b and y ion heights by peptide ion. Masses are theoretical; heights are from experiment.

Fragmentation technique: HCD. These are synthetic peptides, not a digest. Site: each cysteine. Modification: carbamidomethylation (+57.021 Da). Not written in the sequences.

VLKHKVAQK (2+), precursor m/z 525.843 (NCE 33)
147.113|33.0 "y1"
213.160|10.0 "b2"
275.171|5.0 "y2"
346.208|15.0 "y3"
355.719|26.0 "y6++"
419.767|60.0 "y7++"
445.277|25.0 "y4"
452.790|14.0 "b8++"
476.309|46.0 "y8++"
573.372|36.0 "y5"
606.409|10.0 "b5"
705.477|10.0 "b6"
710.431|100.0 "y6"
776.514|11.0 "b7"
838.526|48.0 "y7"
904.573|8.0 "b8"
951.610|6.0 "y8"

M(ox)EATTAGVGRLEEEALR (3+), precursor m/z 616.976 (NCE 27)
175.119|3.0 "y1"
277.085|35.0 "b2"
348.122|28.0 "b3"
359.240|3.0 "y3"
449.170|6.0 "b4"
488.283|3.0 "y4"
536.791|11.0 "y9++"
586.325|5.0 "y10++"
614.836|41.0 "y11++"
650.354|38.0 "y12++"
700.878|48.0 "y13++"
746.368|2.0 "y6"
751.402|87.0 "y14++"
786.921|100.0 "y15++"
851.442|17.0 "y16++"
859.452|1.0 "y7"

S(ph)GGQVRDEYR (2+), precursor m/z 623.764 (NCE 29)
175.119|15.0 "y1"
338.182|85.0 "y2"
369.680|3.0 "y5++"
419.214|6.0 "y6++"
467.225|31.0 "y3"
483.244|3.0 "y7++"
511.754|13.0 "y8++"
540.265|100.0 "y9++"
582.252|7.0 "y4"
665.277|2.0 "b6"
780.304|8.0 "b7"
909.346|19.0 "b8"
1072.410|4.0 "b9"

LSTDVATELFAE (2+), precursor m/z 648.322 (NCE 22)
148.060|74.0 "y1"
201.123|5.0 "b2"
219.098|100.0 "y2"
366.166|31.0 "y3"
417.198|8.0 "b4"
479.250|19.0 "y4"
516.266|27.0 "b5"
587.304|16.0 "b6"
608.293|17.0 "y5"
688.351|9.0 "b7"
709.340|20.0 "y6"
780.377|27.0 "y7"
817.394|18.0 "b8"
879.446|4.0 "y8"
930.478|44.0 "b9"
1077.546|34.0 "b10"
1148.583|15.0 "b11"

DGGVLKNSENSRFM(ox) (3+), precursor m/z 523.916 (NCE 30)
166.053|9.0 "y1"
173.056|36.0 "b2"
230.077|77.0 "b3"
313.122|12.0 "y2"
329.146|23.0 "b4"
442.230|9.0 "b5"
469.223|10.0 "y3"
556.255|47.0 "y4"
564.759|44.0 "y9++"
621.301|100.0 "y10++"
670.298|86.0 "y5"
670.835|18.0 "y11++"
684.367|10.0 "b7"
699.346|40.0 "y12++"
727.856|7.0 "y13++"
771.400|11.0 "b8"
799.340|10.0 "y6"
886.372|13.0 "y7"
1000.415|36.0 "y8"

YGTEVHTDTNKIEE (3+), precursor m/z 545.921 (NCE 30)
148.060|22.0 "y1"
221.092|33.0 "b2"
277.103|13.0 "y2"
322.140|4.0 "b3"
344.158|2.0 "b6++"
390.187|7.0 "y3"
451.182|1.0 "b4"
518.282|5.0 "y4"
543.757|26.0 "y9++"
559.741|1.0 "b10++"
593.291|20.0 "y10++"
623.789|1.0 "b11++"
632.325|4.0 "y5"
657.812|12.0 "y11++"
680.331|3.0 "b12++"
687.310|2.0 "b6"
708.336|39.0 "y12++"
733.373|9.0 "y6"
736.847|100.0 "y13++"
744.852|1.0 "b13++"
848.400|8.0 "y7"
949.447|14.0 "y8"
1086.506|9.0 "y9"
1118.475|2.0 "b10"

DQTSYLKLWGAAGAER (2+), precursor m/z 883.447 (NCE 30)
175.119|16.0 "y1"
244.093|28.0 "b2"
304.162|5.0 "y2"
345.140|12.0 "b3"
432.173|5.0 "b4"
503.257|11.0 "y5"
529.791|7.0 "y10++"
574.294|8.0 "y6"
586.333|2.0 "y11++"
595.236|6.0 "b5"
631.316|55.0 "y7"
632.322|13.0 "b11++"
667.864|4.0 "y12++"
708.320|12.0 "b6"
711.380|13.0 "y13++"
761.904|18.0 "y14++"
817.395|100.0 "y8"
825.934|21.0 "y15++"
930.479|84.0 "y9"
949.499|26.0 "b8"
1058.574|58.0 "y10"
1135.578|11.0 "b9"
1171.658|33.0 "y11"
1334.722|12.0 "y12"
1421.754|12.0 "y13"
1522.801|7.0 "y14"

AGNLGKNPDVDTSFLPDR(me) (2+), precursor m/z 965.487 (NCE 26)
189.135|25.0 "y1"
243.109|9.0 "b3"
356.193|10.0 "b4"
401.214|27.0 "y3"
514.298|5.0 "y4"
541.309|23.0 "b6"
638.314|9.0 "y11++"
655.352|65.0 "b7"
661.367|5.0 "y5"
759.383|7.0 "y13++"
787.894|9.0 "y14++"
844.436|7.0 "y15++"
849.446|23.0 "y7"
867.432|8.0 "b9"
901.458|9.0 "y16++"
964.473|20.0 "y8"
1063.542|9.0 "y9"
1081.527|9.0 "b11"
1275.622|100.0 "y11"
1389.664|47.0 "y12"
1574.781|8.0 "y14"
1741.839|7.0 "b17"

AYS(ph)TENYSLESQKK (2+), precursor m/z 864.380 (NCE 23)
147.113|26.0 "y1"
235.108|13.0 "b2"
275.208|20.0 "y2"
402.106|16.0 "b3"
403.266|14.0 "y3"
490.298|42.0 "y4"
619.341|24.0 "y5"
663.830|51.0 "y11++"
747.330|100.0 "y12++"
819.457|70.0 "y7"
909.303|13.0 "b7"
982.520|40.0 "y8"
1096.563|42.0 "y9"
1225.606|21.0 "y10"
1326.654|32.0 "y11"

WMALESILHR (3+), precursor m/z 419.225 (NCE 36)
156.593|6.0 "y2++"
175.119|92.0 "y1"
213.135|9.0 "y3++"
269.677|2.0 "y4++"
312.178|61.0 "y2"
318.127|10.0 "b2"
389.164|10.0 "b3"
425.262|100.0 "y3"
538.346|31.0 "y4"
625.378|89.0 "y5"
754.421|74.0 "y6"
867.505|22.0 "y7"
938.542|13.0 "y8"

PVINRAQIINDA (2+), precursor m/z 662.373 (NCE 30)
197.128|9.0 "b2"
205.082|33.0 "y2"
310.213|7.0 "b3"
319.125|67.0 "y3"
390.230|100.0 "b7++"
424.255|4.0 "b4"
432.209|26.0 "y4"
446.772|93.0 "b8++"
503.314|20.0 "b9++"
545.293|8.0 "y5"
560.335|24.0 "b10++"
580.357|9.0 "b5"
617.849|49.0 "b11++"
651.394|8.0 "b6"
673.352|2.0 "y6"
779.452|82.0 "b7"
892.536|95.0 "b8"
900.490|3.0 "y8"
1005.620|61.0 "b9"
1014.533|17.0 "y9"
1119.663|11.0 "b10"

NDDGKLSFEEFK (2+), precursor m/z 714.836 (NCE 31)
147.113|39.0 "y1"
230.077|40.0 "b2"
294.181|74.0 "y2"
345.104|21.0 "b3"
402.126|11.0 "b4"
423.224|20.0 "y3"
514.277|3.0 "y8++"
530.221|8.0 "b5"
542.787|20.0 "y9++"
552.266|14.0 "y4"
600.301|40.0 "y10++"
643.305|18.0 "b6"
657.814|31.0 "y11++"
699.335|21.0 "y5"
730.337|4.0 "b7"
786.367|87.0 "y6"
877.405|3.0 "b8"
899.451|100.0 "y7"
1006.448|12.0 "b9"
1027.546|13.0 "y8"
1084.567|33.0 "y9"
1135.490|21.0 "b10"
1199.594|20.0 "y10"
1282.559|3.0 "b11"

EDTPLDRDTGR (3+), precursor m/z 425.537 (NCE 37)
175.119|17.0 "y1"
232.140|5.0 "y2"
245.077|7.0 "b2"
302.662|44.0 "y5++"
333.188|44.0 "y3"
360.175|34.0 "y6++"
416.717|92.0 "y7++"
448.215|17.0 "y4"
465.244|100.0 "y8++"
515.767|12.0 "y9++"
573.281|4.0 "y10++"